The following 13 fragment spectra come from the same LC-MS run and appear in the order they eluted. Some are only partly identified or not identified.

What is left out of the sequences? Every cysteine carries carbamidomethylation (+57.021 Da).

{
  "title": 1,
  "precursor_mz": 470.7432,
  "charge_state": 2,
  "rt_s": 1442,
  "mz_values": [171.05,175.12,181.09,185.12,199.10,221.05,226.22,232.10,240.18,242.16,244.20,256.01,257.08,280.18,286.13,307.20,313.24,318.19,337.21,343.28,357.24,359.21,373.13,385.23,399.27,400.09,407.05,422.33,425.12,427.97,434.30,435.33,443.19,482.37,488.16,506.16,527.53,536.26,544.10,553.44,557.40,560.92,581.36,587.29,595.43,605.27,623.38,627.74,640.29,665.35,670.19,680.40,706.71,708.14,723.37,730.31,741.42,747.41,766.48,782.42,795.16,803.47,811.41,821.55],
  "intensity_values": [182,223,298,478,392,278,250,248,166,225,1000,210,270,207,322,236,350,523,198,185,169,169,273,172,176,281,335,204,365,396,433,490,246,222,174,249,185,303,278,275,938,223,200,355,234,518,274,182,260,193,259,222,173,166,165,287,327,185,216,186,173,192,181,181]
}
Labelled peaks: -
Assignment: unassigned
Neutral mass: 939.472 Da

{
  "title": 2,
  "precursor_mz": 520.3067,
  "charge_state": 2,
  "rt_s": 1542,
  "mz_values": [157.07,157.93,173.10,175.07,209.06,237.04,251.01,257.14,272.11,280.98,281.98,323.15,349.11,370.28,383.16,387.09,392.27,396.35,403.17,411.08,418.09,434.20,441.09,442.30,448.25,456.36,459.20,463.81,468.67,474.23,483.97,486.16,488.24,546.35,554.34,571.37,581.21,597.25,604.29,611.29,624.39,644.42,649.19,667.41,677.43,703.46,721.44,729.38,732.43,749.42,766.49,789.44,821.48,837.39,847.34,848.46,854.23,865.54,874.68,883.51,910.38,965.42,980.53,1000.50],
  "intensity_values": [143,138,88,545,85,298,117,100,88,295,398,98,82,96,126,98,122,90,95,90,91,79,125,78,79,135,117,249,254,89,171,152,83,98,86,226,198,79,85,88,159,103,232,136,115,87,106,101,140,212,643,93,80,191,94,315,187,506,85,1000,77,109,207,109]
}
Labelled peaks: {"175.07": "y1", "474.23": "y4", "571.37": "y5", "729.38": "y7", "883.51": "y9", "667.41": "b7", "766.49": "b8", "865.54": "b9", "257.14": "y2-NH3", "456.36": "y4-H2O", "554.34": "y5-NH3", "624.39": "y6-H2O", "749.42": "b8-NH3", "848.46": "b9-NH3", "370.28": "a4"}
Assignment: RPGSAPTVVR
Estimated probability: 95%
Elemental formula: C44H78N16O13
Precursor mass error: +5.2 ppm
Matched intensity: 40%
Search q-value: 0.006
Neutral mass: 1038.599 Da

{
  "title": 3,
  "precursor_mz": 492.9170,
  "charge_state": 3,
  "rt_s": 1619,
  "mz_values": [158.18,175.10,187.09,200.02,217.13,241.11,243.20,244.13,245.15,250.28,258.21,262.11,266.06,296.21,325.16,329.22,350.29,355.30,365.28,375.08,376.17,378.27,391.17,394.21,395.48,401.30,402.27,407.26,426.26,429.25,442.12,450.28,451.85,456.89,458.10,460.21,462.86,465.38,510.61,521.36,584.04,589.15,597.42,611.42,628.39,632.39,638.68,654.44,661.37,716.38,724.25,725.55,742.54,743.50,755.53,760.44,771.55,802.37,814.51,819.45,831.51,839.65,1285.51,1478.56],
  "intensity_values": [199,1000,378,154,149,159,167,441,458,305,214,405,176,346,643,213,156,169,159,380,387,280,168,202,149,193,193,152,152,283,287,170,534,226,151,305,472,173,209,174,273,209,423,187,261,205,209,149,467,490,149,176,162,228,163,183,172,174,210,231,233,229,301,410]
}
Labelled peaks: -
Assignment: no confident match
Neutral mass: 1475.729 Da

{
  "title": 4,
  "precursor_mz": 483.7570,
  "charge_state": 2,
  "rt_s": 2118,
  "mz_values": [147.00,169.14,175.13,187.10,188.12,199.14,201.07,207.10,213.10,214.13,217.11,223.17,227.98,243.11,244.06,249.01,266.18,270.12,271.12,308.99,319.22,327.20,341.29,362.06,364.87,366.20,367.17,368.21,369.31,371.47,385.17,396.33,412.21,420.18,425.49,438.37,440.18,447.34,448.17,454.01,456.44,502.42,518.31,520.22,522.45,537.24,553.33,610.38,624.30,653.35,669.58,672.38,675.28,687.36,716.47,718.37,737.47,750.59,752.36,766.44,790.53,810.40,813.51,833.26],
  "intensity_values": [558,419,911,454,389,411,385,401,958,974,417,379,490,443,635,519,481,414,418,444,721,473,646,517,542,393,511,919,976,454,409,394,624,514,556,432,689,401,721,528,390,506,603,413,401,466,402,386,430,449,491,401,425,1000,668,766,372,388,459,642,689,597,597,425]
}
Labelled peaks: -
Assignment: unassigned
Neutral mass: 965.499 Da

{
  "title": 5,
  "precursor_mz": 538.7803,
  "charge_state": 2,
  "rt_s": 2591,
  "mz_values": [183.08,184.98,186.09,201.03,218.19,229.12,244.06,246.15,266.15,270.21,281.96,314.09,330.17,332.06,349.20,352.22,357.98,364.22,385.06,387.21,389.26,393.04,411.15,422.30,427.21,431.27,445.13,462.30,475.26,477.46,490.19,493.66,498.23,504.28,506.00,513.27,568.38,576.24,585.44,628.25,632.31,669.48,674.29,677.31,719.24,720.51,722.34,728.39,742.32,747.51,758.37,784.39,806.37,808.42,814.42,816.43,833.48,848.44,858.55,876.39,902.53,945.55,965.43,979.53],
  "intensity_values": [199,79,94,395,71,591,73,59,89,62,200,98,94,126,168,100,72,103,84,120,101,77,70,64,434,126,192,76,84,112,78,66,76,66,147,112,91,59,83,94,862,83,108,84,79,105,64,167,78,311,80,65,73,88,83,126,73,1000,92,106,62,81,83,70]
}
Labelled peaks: {"349.20": "y3", "632.31": "y6", "747.51": "y7", "848.44": "y8", "229.12": "b2", "330.17": "b3", "445.13": "b4", "728.39": "b7", "431.27": "y4-NH3", "427.21": "b4-H2O", "201.03": "a2", "902.53": "a9"}
Assignment: IDTDPSVTTK
Estimated probability: 70%
Competing matches: other (confidence 30%)
Neutral mass: 1075.546 Da

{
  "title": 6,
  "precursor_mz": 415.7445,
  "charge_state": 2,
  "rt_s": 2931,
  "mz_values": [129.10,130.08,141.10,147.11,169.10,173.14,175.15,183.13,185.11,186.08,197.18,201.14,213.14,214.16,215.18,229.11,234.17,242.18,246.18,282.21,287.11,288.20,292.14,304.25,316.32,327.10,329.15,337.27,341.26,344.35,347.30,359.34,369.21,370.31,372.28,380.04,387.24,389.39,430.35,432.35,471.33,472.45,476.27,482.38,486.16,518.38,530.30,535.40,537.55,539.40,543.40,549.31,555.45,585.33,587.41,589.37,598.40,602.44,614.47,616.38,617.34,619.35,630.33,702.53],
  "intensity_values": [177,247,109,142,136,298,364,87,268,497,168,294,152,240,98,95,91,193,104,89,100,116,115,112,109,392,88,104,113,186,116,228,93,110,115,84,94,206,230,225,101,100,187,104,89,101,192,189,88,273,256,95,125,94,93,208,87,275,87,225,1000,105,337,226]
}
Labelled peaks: {"175.15": "y1", "630.33": "y6", "201.14": "b2", "183.13": "b2-H2O", "341.26": "b4-H2O", "173.14": "a2", "288.20": "b3 or y2", "359.34": "b4 or y7++", "543.40": "y5 or b6"}
Assignment: LSSASPIR
Estimated probability: 55%
Competing matches: other (confidence 45%)
Neutral mass: 829.474 Da

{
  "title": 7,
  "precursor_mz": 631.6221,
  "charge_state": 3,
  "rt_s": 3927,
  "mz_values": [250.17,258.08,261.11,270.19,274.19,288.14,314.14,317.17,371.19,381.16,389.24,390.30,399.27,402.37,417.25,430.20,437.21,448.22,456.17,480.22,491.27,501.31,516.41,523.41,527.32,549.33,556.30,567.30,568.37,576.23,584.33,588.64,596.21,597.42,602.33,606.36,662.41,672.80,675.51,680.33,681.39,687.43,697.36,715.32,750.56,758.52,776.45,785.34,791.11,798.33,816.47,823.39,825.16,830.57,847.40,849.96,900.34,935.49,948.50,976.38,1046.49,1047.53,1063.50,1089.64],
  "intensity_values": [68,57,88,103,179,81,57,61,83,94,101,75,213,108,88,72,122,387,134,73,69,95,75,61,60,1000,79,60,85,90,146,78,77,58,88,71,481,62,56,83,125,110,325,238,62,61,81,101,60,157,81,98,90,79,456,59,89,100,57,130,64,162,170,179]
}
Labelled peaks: -
Assignment: no reliable match
Neutral mass: 1891.844 Da

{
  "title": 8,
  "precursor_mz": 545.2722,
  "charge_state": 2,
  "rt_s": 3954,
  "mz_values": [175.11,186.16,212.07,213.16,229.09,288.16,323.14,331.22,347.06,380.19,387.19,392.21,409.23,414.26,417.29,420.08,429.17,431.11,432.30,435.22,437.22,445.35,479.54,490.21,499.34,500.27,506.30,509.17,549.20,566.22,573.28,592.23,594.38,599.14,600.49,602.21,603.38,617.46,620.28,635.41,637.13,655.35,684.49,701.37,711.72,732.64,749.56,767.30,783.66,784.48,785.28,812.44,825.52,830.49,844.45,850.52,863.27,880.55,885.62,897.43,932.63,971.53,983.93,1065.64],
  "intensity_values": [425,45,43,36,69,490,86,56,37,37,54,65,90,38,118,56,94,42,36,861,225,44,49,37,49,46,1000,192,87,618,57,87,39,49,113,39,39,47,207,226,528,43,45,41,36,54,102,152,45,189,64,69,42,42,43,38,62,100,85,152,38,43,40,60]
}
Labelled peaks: {"175.11": "y1", "288.16": "y2", "435.22": "y3", "506.30": "y4", "635.41": "y5", "749.56": "y6", "655.35": "b6", "417.29": "y3-H2O", "323.14": "b3-H2O", "437.22": "b4-H2O", "566.22": "b5-H2O", "897.43": "b8-H2O"}
Assignment: EPNNEAFLR
Estimated probability: 99%
Elemental formula: C47H72N14O16
Precursor mass error: +4.4 ppm
Matched intensity: 53%
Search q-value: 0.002
Neutral mass: 1088.530 Da

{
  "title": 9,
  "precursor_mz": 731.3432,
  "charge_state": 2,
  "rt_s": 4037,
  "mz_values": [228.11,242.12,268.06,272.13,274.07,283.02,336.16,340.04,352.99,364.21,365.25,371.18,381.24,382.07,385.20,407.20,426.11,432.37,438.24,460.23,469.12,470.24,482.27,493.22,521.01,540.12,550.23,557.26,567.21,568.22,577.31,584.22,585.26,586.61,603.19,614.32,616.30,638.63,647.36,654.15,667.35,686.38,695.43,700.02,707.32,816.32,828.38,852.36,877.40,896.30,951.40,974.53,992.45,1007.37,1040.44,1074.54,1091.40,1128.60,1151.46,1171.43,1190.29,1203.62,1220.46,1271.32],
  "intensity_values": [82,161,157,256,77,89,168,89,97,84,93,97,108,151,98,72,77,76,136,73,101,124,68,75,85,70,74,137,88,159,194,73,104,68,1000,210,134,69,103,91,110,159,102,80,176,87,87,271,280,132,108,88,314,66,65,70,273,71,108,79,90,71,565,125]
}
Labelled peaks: {"577.31": "y4", "877.40": "y7", "992.45": "y8", "1091.40": "y9", "1220.46": "y10", "242.12": "b2", "371.18": "b3", "470.24": "b4", "585.26": "b5", "1074.54": "y9-NH3", "1203.62": "y10-NH3", "567.21": "b5-H2O", "568.22": "b5-NH3", "557.26": "a5", "614.32": "a6"}
Assignment: LQEVDGNEELCR
Estimated probability: 90%
Elemental formula: C58H96N18O24S
Precursor mass error: +10.5 ppm
Matched intensity: 32%
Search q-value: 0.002
Neutral mass: 1460.672 Da

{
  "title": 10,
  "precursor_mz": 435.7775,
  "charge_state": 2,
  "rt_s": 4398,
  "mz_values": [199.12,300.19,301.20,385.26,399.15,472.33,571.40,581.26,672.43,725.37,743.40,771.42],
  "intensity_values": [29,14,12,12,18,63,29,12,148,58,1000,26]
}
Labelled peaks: {"672.43": "y6", "771.42": "y7", "199.12": "b2", "399.15": "b4"}
Assignment: VVLSTPVR
Estimated probability: 85%
Competing matches: other (confidence 15%)
Elemental formula: C39H71N11O11
Precursor mass error: +8.0 ppm
Matched intensity: 16%
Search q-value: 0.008
Neutral mass: 869.540 Da

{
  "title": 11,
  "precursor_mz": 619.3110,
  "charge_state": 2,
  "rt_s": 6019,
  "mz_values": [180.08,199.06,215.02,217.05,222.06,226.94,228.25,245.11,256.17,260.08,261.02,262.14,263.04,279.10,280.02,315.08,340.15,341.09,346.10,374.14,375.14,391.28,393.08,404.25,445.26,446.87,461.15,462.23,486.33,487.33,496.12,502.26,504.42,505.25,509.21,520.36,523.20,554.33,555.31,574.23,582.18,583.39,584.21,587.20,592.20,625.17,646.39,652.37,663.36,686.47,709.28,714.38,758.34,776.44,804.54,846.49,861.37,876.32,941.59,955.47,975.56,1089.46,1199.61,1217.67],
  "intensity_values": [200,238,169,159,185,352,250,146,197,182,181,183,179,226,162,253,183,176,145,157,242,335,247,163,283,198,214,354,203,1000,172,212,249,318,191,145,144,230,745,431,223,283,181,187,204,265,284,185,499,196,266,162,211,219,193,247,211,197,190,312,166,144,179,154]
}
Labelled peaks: {"262.14": "y2", "391.28": "y3", "462.23": "y4", "646.39": "y6", "846.49": "y8", "975.56": "y9", "592.20": "b5", "663.36": "b6", "776.44": "b7", "445.26": "y4-NH3", "245.11": "b2-H2O", "374.14": "b3-H2O", "461.15": "b4-H2O", "574.23": "b5-H2O", "758.34": "b7-H2O"}
Assignment: FDESLAIAESR
Estimated probability: 95%
Elemental formula: C53H84N14O20
Precursor mass error: +7.1 ppm
Matched intensity: 26%
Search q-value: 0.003
Neutral mass: 1236.607 Da

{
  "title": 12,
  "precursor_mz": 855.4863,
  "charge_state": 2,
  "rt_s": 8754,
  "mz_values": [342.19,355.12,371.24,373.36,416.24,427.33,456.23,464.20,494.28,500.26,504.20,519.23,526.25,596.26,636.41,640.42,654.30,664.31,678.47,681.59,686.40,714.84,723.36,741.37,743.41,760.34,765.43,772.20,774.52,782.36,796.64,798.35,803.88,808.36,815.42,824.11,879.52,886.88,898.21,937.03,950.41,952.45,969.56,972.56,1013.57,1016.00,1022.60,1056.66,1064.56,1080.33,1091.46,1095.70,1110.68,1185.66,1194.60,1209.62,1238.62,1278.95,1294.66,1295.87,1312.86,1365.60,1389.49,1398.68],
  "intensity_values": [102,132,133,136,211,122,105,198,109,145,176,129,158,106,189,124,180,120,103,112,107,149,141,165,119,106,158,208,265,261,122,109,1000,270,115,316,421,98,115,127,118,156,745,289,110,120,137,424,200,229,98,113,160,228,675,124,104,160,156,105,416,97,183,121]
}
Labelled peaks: {"416.24": "y3", "969.56": "y9", "1056.66": "y10", "342.19": "b3", "526.25": "b5", "654.30": "b6", "741.37": "b7", "1294.66": "b13", "952.45": "y9-NH3", "1238.62": "y12-NH3", "636.41": "b6-H2O", "723.36": "b7-H2O", "1091.46": "b11-NH3", "427.33": "a4"}
Assignment: LLDLAQSPVGNSVLQR
Estimated probability: 80%
Competing matches: other (confidence 20%)
Neutral mass: 1708.958 Da

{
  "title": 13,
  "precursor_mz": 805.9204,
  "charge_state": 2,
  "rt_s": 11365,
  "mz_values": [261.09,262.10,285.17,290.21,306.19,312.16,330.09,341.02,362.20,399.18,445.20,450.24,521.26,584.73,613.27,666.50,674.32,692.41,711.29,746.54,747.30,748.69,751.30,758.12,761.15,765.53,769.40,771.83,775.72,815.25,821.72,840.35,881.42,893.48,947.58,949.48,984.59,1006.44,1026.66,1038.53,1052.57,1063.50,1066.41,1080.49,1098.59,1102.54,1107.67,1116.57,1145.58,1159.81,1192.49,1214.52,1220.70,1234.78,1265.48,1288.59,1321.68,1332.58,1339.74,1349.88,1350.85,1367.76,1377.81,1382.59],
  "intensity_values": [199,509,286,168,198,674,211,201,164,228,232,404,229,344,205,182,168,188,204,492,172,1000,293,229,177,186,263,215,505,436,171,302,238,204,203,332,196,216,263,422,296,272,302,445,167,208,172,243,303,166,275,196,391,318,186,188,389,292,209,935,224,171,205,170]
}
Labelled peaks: -
Assignment: no peptide assigned
Neutral mass: 1609.826 Da

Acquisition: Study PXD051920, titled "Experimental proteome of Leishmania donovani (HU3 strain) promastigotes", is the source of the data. Species sampled: Leishmania donovani. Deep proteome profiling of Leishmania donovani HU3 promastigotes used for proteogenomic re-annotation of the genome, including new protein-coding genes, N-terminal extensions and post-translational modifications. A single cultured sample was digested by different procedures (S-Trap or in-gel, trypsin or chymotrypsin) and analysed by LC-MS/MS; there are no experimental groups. Digestion: trypsin. MS/MS acquired on LTQ Orbitrap Velos. MS2 resolution: low (0.5 m/z tolerance).